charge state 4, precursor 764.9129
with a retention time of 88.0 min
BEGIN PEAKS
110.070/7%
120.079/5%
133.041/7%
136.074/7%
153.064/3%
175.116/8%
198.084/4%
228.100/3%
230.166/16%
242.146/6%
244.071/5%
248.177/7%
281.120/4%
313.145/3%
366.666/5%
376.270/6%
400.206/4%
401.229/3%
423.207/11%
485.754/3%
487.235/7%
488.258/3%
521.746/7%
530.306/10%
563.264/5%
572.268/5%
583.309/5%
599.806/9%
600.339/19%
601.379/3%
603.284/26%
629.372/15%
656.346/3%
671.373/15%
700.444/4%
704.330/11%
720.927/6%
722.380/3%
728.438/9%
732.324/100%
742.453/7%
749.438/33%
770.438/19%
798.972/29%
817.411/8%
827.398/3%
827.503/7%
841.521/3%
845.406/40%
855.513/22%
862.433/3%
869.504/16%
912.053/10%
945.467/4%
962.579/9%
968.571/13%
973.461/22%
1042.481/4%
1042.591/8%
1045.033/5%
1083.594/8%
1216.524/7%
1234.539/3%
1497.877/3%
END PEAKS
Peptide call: (tmt)-GNSDELQC(cam)TLLVGK(tmt)DVVVAPSQLR (99%)
Modified residues: a TMT 6/10/11-plex tag on the N-terminus, carbamidomethylation on C8 and a TMT 6/10/11-plex tag on K14; Molecular formula: C126[13C]8H228N34[15N]2O42S; Theoretical neutral mass: 3055.6742 Da; Error: -16.9 ppm; Bonds covered: 19 of 23; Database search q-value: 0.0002; Source protein: RIMS-binding protein 2 (Rimbp2, Q80U40); Residues: 389-412; Protein's organism: Mus musculus; Precursor neutral mass: 3055.622 Da
Peak identities:
732.324: b5
845.406: b6
749.438: y12^2
798.972: y13^2
603.284: b4
855.513: y14^2
973.461: b7
770.438: y7
600.339: y5
869.504: y8
230.166: intact tag
671.373: y6
629.372: int VGK(tmt)D
968.571: y9
704.330: a5
530.306: int GK(tmt)D
912.053: y15^2
962.579: y16^2
175.116: y1
1083.594: y10
1042.591: y17^2
817.411: a6
1216.524: b9-18
133.041: Imm-C(cam)
242.146: int LQ
720.927: y11^2
583.309: y5-17
1045.033: b15^2
945.467: a7
313.145: int PSQ
488.258: b3
1234.539: b9
401.229: b2
1497.877: y12
827.398: b6-18

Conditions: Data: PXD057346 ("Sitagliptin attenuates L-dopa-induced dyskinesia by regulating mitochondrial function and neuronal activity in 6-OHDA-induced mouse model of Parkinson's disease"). Organism: Mus musculus. Sample details: run type: fraction series; material: striatum; mixed conditions: vehicle + L-dopa and sitagliptin + L-dopa; fraction: fraction 07. Protein cleavage by trypsin. Tandem mass spectra were obtained on Orbitrap Exploris 240 by means of HCD fragmentation.